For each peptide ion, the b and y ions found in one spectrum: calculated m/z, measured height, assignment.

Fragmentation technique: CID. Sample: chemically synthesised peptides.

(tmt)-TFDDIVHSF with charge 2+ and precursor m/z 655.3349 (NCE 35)
253.118 | 30 [y2]; 390.177 | 240 [y3];
489.246 | 40 [y4]; 490.230 | 30 [y8²⁺];
529.279 | 629 [b7²⁺]; 572.795 | 480 [b8²⁺];
593.313 | 130 [b3]; 602.330 | 130 [y5];
708.340 | 290 [b4]; 717.357 | 70 [y6];
821.424 | 230 [b5]; 920.493 | 999 [b6];
1057.552 | 30 [b7]

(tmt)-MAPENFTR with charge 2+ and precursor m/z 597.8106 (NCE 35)
175.119 | 100 [y1]; 276.167 | 40 [y2];
333.664 | 280 [y5²⁺]; 361.211 | 699 [b1];
423.235 | 50 [y3]; 432.248 | 929 [b2];
529.301 | 30 [b3]; 537.278 | 999 [y4];
658.343 | 899 [b4]; 666.321 | 30 [y5];
763.373 | 819 [y6]; 772.386 | 559 [b5];
834.410 | 729 [y7]; 919.455 | 320 [b6];
1020.502 | 290 [b7]

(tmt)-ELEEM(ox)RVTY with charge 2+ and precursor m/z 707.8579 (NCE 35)
283.129 | 60 [y2]; 359.213 | 210 [b1];
472.297 | 150 [b2]; 517.263 | 260 [b6²⁺];
538.298 | 60 [y4]; 566.797 | 150 [b7²⁺];
601.339 | 509 [b3]; 617.321 | 380 [b8²⁺];
685.334 | 549 [y5]; 730.382 | 999 [b4];
814.376 | 200 [y6]; 877.417 | 50 [b5];
943.419 | 70 [y7]; 1056.503 | 140 [y8];
1132.587 | 10 [b7]

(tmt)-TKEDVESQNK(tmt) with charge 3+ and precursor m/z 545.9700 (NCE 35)
230.160 | 70 [b2²⁺]; 245.663 | 10 [y2²⁺];
309.692 | 110 [y3²⁺]; 331.218 | 10 [b1];
352.195 | 40 [b4²⁺]; 353.208 | 340 [y4²⁺];
376.276 | 500 [y1]; 401.729 | 190 [b5²⁺];
417.730 | 130 [y5²⁺]; 459.313 | 100 [b2];
466.250 | 420 [b6²⁺]; 467.264 | 50 [y6²⁺];
490.319 | 999 [y2]; 509.766 | 340 [b7²⁺];
524.777 | 60 [y7²⁺]; 573.796 | 619 [b8²⁺];
588.355 | 50 [b3]; 589.299 | 50 [y8²⁺];
618.377 | 250 [y3]; 630.817 | 370 [b9²⁺];
653.346 | 10 [y9²⁺]; 703.382 | 120 [b4];
705.409 | 270 [y4]; 802.451 | 240 [b5];
834.452 | 100 [y5]; 931.493 | 280 [b6];
933.520 | 30 [y6]; 1018.525 | 50 [b7]

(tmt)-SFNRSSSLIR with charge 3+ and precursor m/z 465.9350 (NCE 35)
175.119 | 340 [y1]; 288.203 | 80 [y2];
317.202 | 140 [b1]; 367.711 | 400 [b4²⁺];
401.287 | 190 [y3]; 409.746 | 40 [y7²⁺];
411.227 | 50 [b5²⁺]; 454.743 | 310 [b6²⁺];
488.319 | 210 [y4]; 498.259 | 320 [b7²⁺];
540.301 | 430 [y9²⁺]; 554.801 | 999 [b8²⁺];
575.351 | 270 [y5]; 578.314 | 120 [b3];
611.343 | 839 [b9²⁺]; 662.383 | 390 [y6];
995.511 | 10 [b7]; 1108.595 | 60 [b8]

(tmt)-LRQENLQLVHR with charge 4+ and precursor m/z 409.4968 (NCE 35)
156.593 | 30 [y2²⁺]; 175.119 | 120 [y1];
206.127 | 60 [y3²⁺]; 262.669 | 60 [y4²⁺];
312.178 | 470 [y2]; 314.211 | 20 [b3²⁺];
326.698 | 20 [y5²⁺]; 378.732 | 30 [b4²⁺];
383.240 | 20 [y6²⁺]; 411.246 | 10 [y3];
435.753 | 350 [b5²⁺]; 487.623 | 20 [b10³⁺];
492.295 | 450 [b6²⁺]; 524.330 | 390 [y4];
556.325 | 999 [b7²⁺]; 612.867 | 340 [b8²⁺];
652.389 | 20 [y5]; 662.401 | 60 [b9²⁺]

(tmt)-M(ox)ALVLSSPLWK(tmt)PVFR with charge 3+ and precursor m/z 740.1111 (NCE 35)
259.658 | 10 [y4²⁺]; 322.187 | 40 [y2];
377.206 | 90 [b1]; 421.256 | 40 [y3];
438.287 | 110 [y5²⁺]; 448.243 | 90 [b2];
518.309 | 689 [y4]; 531.327 | 230 [y6²⁺];
561.327 | 160 [b3]; 587.869 | 80 [y7²⁺];
636.395 | 999 [y8²⁺]; 660.395 | 330 [b4];
679.911 | 390 [y9²⁺]; 723.427 | 470 [y10²⁺];
773.479 | 120 [b5]; 779.969 | 280 [y11²⁺];
829.503 | 370 [y12²⁺]; 851.012 | 649 [b11²⁺];
860.511 | 100 [b6]; 875.566 | 320 [y5];
886.045 | 200 [y13²⁺]; 899.539 | 20 [b12²⁺];
921.564 | 719 [y14²⁺]; 947.543 | 160 [b7];
949.073 | 130 [b13²⁺]; 1022.607 | 290 [b14²⁺];
1044.596 | 50 [b8]; 1061.646 | 220 [y6];
1157.680 | 60 [b9]; 1174.730 | 70 [y7];
1271.783 | 270 [y8]; 1343.760 | 10 [b10];
1358.815 | 50 [y9]; 1445.847 | 50 [y10];
1558.931 | 20 [y11]